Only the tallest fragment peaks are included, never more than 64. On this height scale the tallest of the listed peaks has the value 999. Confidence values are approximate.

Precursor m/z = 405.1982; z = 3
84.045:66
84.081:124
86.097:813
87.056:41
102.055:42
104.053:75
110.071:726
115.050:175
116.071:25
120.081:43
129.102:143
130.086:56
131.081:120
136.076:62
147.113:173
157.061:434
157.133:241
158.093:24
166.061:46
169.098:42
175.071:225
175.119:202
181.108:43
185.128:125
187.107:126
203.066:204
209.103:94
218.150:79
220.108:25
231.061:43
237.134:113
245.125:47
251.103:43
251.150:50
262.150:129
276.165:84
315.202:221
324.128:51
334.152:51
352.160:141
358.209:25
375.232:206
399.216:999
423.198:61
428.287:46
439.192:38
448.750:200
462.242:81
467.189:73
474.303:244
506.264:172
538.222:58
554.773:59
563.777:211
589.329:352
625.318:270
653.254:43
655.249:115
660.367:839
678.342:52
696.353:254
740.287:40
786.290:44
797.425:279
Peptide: SDDVHADVLSR
Confidence: 99%
Close rivals: none found
Modified residues: none; Formula: C49H80N16O20; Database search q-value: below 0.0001; Protein: Larval cuticle protein 2 (Lcp2, P07187); Species: Drosophila melanogaster; Observed mass: 1212.573 Da
Identified fragments: {"y1+": 175.119, "y2+": 262.150, "y3+": 375.232, "y4+": 474.303, "y5+": 589.329, "y6+": 660.367, "y7+": 797.425, "y7++": 399.216, "y8++": 448.750, "y9++": 506.264, "y10++": 563.777, "b2+": 203.066, "b7+": 740.287, "y1-NH3+": 158.093, "y2-NH3+": 245.125, "y3-NH3+": 358.209, "y10-H2O++": 554.773, "a2+": 175.071, "internal-HA-CO": 181.108, "internal-HA": 209.103, "internal-DD": 231.061, "internal-VH": 237.134, "internal-HAD": 324.128, "internal-DVH": 352.160, "internal-DVHA": 423.198, "internal-DDVH": 467.189, "immonium L/I": 86.097, "immonium H": 110.071}

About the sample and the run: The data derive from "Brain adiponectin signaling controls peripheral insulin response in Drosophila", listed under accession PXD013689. Taxon: Drosophila melanogaster. Sample conditions: material: whole larvae lysate; extract: anti-Myc immunoprecipitation. Protease used: trypsin. Instrument of acquisition: Q Exactive.